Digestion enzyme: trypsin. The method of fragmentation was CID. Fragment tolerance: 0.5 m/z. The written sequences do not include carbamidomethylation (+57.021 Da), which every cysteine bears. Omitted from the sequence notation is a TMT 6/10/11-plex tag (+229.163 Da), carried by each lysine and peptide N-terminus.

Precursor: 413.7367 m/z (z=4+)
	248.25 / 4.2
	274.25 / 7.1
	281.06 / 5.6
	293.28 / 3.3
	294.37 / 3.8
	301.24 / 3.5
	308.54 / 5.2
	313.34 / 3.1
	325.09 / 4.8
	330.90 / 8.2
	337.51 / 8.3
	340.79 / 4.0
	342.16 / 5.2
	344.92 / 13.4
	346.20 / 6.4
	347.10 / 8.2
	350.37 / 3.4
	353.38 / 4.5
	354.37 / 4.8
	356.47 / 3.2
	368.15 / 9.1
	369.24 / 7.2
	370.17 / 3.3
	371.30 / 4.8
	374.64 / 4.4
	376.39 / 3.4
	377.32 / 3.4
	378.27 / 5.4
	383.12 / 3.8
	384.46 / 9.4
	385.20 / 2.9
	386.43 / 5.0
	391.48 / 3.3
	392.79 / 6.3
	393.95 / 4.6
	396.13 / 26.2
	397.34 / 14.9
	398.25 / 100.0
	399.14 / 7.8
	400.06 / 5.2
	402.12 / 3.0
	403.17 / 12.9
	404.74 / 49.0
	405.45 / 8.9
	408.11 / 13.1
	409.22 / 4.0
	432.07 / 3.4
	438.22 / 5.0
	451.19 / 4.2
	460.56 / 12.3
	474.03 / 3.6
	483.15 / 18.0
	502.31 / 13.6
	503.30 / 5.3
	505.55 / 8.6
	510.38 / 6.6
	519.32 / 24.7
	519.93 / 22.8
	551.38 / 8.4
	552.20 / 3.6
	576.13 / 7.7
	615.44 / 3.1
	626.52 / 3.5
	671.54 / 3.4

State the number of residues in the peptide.
12 amino acid residues.

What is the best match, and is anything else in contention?
1. AHLHPDHLVEVR | confident

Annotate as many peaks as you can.
274.25	y2
403.17	y3
502.31	y4
615.44	y5
483.15	y8(2+)
301.24	b1
438.22	b2
344.92	b4(2+)
519.32	b7(2+)
460.56	b10(3+)
384.46	b8(3+) or b5-H2O(2+)
551.38	b3 or y9(2+)
503.30	y4 13C

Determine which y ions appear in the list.
y2, y3, y4, y5 and y8.

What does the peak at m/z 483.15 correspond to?
The m/z 483.15 peak is y8(2+), meaning the last 8 residues (PDHLVEVR), charge 2+.

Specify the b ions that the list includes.
b1, b2, b4, b7 and b10.

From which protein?
Oxysterol-binding protein-related protein 11 (Osbpl11, Q8CI95), residues 215 to 226.